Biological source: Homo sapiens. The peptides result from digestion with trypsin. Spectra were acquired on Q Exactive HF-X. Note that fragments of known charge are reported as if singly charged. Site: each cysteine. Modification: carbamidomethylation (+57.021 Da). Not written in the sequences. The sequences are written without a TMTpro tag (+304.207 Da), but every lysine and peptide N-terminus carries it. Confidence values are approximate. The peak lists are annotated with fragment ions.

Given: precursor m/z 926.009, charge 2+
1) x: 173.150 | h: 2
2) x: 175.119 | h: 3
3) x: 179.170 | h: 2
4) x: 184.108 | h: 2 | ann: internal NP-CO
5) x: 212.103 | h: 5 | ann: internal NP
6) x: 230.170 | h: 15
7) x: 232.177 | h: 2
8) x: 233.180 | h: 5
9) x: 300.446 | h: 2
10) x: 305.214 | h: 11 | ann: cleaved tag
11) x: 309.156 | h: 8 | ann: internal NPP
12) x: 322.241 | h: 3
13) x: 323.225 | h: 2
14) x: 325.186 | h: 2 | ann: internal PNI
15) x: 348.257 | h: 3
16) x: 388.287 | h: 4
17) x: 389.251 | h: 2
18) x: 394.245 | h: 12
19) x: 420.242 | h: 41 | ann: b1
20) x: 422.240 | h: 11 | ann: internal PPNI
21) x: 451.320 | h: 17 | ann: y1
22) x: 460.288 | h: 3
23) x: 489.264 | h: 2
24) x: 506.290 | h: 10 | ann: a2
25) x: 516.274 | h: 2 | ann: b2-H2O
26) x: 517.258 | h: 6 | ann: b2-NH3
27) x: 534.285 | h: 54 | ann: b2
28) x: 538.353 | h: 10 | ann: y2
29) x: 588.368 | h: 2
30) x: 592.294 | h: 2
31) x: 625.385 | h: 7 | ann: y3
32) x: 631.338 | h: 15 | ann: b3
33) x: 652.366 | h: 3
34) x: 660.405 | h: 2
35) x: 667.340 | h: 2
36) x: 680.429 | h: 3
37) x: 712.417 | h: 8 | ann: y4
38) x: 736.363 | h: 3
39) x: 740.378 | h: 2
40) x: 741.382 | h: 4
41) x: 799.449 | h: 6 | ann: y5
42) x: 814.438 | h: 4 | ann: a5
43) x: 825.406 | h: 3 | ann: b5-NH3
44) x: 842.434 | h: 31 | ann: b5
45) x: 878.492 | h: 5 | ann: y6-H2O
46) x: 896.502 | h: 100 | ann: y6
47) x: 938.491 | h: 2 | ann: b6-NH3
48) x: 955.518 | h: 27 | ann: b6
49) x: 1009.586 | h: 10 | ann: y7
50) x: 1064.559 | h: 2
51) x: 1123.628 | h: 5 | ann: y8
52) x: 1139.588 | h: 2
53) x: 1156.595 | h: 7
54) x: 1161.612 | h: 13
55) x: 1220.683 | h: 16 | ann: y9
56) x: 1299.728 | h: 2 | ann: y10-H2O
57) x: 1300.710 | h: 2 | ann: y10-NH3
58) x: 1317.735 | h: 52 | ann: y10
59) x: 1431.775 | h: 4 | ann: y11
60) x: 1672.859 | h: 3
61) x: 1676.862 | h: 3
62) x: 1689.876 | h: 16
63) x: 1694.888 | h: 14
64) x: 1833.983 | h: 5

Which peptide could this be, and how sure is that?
{"DNPPNIPSSSSK": 0.99}

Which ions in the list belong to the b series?
b1, b2, b3, b5 and b6.

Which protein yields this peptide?
Mitochondrial inner membrane protein OXA1L (OXA1L, Q15070), residues 412 to 423.

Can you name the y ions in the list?
y1, y2, y3, y4, y5, y6, y7, y8, y9, y10 and y11.

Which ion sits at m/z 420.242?
The peak at m/z 420.242 is b1: the first residue (D), charge 1+.